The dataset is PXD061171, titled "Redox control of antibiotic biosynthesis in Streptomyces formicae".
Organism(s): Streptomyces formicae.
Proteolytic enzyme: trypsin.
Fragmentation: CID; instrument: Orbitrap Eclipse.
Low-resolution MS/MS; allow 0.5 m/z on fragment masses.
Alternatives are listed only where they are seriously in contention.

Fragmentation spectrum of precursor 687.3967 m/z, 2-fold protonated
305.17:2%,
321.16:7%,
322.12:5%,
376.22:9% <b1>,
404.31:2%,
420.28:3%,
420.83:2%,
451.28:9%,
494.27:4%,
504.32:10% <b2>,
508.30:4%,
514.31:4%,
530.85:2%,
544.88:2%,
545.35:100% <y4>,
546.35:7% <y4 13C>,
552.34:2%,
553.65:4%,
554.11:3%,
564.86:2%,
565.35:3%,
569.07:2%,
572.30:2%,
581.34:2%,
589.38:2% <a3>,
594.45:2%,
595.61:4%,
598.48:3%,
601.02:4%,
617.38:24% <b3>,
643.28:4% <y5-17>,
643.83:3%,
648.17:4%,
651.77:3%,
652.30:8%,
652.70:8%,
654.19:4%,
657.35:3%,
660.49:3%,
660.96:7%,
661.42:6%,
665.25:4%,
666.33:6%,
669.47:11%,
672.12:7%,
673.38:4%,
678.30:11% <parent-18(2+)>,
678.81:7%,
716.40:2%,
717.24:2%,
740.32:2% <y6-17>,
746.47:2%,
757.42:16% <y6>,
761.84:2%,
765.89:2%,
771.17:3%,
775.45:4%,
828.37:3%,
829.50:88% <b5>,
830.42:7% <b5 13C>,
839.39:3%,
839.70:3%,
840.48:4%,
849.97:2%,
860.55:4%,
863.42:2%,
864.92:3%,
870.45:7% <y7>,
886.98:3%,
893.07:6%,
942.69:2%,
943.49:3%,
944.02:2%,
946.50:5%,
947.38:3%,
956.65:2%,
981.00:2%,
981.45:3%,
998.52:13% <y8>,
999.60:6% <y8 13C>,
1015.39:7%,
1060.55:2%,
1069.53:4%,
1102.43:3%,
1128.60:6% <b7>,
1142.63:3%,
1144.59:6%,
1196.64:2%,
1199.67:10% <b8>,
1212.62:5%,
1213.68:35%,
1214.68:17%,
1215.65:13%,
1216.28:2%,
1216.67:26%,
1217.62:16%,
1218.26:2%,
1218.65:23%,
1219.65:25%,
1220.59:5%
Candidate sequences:
1. (tmtpro)-AQLPDWLAR | 99%
PTMs: a TMTpro tag on the N-terminus
Formula: C57[13C]7H101N15[15N]2O16
Calculated mass: 1372.7788 Da
Explained intensity: 43%
Cleavages seen: 6 of 8
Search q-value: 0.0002
Protein's organism: Streptomyces formicae
Neutral mass: 1372.779 Da